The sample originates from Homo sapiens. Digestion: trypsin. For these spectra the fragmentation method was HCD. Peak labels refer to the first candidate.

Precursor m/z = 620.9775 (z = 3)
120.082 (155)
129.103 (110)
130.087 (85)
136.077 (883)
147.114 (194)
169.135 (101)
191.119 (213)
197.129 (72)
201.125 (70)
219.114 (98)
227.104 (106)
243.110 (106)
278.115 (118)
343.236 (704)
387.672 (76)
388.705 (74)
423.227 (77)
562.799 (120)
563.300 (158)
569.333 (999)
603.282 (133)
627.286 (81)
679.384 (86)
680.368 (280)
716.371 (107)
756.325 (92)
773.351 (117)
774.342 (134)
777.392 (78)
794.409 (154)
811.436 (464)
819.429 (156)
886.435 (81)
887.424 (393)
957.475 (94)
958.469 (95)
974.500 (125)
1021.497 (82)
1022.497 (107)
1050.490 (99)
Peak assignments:
y1-H2O 129.10
y1-NH3 130.09
imm. Y 136.08
y1 147.11
internal PV-CO 169.14
internal PV 197.13
internal PE 227.10
internal NQ 243.11
internal YN 278.12
y3 343.24
b6^2 387.67
internal PEPV 423.23
y5 569.33
y6-H2O 679.38
y6-NH3 680.37
b6-H2O 756.33
b6 774.34
y7-NH3 794.41
y7 811.44
b7 887.42
y8-NH3 957.48
y8 974.50
a8 1022.50
b8 1050.49
Top candidate: (+42.01)-EKDIMDLYNQPEPVK
Certainty: 90%
Formula: C82H129N19O28S | Theoretical neutral mass: 1859.8975 Da | Stretches of unproven order: E1-D6, N9-Q10, P11-E12, P13-V14